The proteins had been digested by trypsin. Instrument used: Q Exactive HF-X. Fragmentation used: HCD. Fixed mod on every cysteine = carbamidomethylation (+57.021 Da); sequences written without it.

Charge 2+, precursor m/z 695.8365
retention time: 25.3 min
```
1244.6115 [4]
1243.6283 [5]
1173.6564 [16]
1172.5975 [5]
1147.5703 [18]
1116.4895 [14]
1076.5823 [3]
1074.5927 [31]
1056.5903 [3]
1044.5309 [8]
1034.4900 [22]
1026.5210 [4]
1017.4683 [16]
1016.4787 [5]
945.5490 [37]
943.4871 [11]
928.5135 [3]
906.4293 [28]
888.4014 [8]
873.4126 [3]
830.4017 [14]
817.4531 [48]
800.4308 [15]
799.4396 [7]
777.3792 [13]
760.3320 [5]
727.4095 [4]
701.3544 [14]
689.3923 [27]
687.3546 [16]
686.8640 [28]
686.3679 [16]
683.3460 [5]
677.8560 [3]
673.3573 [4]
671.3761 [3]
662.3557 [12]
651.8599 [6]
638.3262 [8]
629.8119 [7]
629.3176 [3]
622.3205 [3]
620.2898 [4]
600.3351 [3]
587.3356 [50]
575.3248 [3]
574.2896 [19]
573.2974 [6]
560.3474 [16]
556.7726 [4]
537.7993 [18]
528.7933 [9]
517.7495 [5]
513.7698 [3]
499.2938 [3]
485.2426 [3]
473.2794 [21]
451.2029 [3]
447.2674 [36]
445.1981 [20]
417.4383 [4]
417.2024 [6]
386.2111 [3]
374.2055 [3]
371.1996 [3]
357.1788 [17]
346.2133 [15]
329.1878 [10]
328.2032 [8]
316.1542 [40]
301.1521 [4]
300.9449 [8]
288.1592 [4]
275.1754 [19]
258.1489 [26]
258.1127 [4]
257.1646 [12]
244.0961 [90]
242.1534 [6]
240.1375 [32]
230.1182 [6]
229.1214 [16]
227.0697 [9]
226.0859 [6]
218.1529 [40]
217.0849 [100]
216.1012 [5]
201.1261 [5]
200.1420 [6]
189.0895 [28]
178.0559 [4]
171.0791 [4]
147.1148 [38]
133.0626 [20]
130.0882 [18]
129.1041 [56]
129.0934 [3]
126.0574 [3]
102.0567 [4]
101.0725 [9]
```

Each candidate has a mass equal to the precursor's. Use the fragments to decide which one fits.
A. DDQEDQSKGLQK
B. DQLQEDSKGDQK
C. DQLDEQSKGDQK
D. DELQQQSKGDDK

B - DQLQEDSKGDQK.

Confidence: confident, 99%
Identified fragments: y1 at 147.11; y2 at 275.18; y5 at 575.32; y6 at 662.36; y7 at 777.38; y8 at 906.43; y9 at 1034.49; y9++ at 517.75; y10 at 1147.57; y10++ at 574.29; y11++ at 638.33; b2 at 244.10; b3 at 357.18; b4 at 485.24; b10 at 1116.49; y1-H2O at 129.10; y1-NH3 at 130.09; y2-H2O at 257.16; y2-NH3 at 258.15; y9-H2O at 1016.48; y9-NH3 at 1017.47; y11-H2O++ at 629.32; y11-NH3++ at 629.81; b2-H2O at 226.09; b2-NH3 at 227.07; a2 at 216.10; a3 at 329.19; int(KGD) at 301.15; int(LQE) at 371.20; imm Q at 101.07; imm E at 102.06